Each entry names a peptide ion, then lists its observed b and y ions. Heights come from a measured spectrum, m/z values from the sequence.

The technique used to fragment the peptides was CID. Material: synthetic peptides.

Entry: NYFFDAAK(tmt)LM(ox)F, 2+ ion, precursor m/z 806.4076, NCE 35
278.1135 [2] b2
313.1216 [10] y2
425.1819 [10] b3
426.2057 [12] y3
427.7540 [3] y5^2
463.2726 [1] y6^2
520.7860 [2] y7^2
572.2504 [4] b4
594.3203 [8] y8^2
650.3504 [25] b9^2
667.8544 [19] y9^2
687.2773 [5] b5
723.8681 [100] b10^2
749.3861 [7] y10^2
758.3144 [8] b6
783.4636 [42] y4
829.3515 [7] b7
854.5007 [14] y5
925.5378 [9] y6
1040.5648 [12] y7
1186.6094 [21] b8
1187.6332 [23] y8
1299.6935 [21] b9
1334.7017 [4] y9

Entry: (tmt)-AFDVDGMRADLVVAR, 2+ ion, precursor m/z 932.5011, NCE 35
301.2073 [2] b1
345.2245 [2] y3
444.2929 [1] y4
448.2757 [4] b2
544.3057 [29] y10^2
557.3770 [55] y5
563.3027 [40] b3
651.3533 [33] y12^2
654.3162 [7] b10^2
662.3711 [5] b4
672.4039 [3] y6
708.8668 [4] y13^2
710.8583 [3] b11^2
743.4410 [7] y7
760.3925 [7] b12^2
777.3980 [100] b5
782.4011 [2] y14^2
809.9266 [9] b13^2
834.4195 [2] b6
845.4452 [17] b14^2
899.5421 [5] y8
965.4600 [2] b7
1030.5826 [1] y9
1087.6041 [74] y10
1121.5610 [3] b8
1192.5983 [2] b9
1202.6310 [2] y11
1301.6995 [11] y12
1307.6251 [43] b10
1420.7092 [1] b11
1519.7776 [2] b12
1618.8461 [3] b13
1689.8832 [6] b14

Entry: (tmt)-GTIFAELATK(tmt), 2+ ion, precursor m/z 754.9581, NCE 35
287.1917 [9] b1
376.2757 [55] y1
388.2393 [40] b2
477.3234 [55] y2
501.3234 [54] b3
504.8000 [3] y7^2
548.3605 [64] y3
561.3420 [2] y8^2
611.8658 [2] y9^2
648.3918 [66] b4
661.4446 [77] y4
719.4290 [46] b5
790.4872 [45] y5
848.4716 [100] b6
861.5243 [61] y6
961.5556 [64] b7
1008.5927 [88] y7
1032.5928 [59] b8
1121.6768 [26] y8
1133.6404 [29] b9
1222.7245 [11] y9

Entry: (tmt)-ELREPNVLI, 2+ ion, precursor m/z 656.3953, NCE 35
245.1860 [2] y2
359.2128 [7] b1
379.2239 [5] b4^2
427.7503 [1] b5^2
472.2969 [3] b2
477.2926 [2] y8^2
484.7718 [31] b6^2
534.3060 [44] b7^2
555.3501 [4] y5
590.8480 [100] b8^2
628.3979 [15] b3
757.4406 [8] b4
840.4938 [3] y7
953.5778 [11] y8
968.5363 [5] b6
1067.6046 [9] b7
1180.6887 [2] b8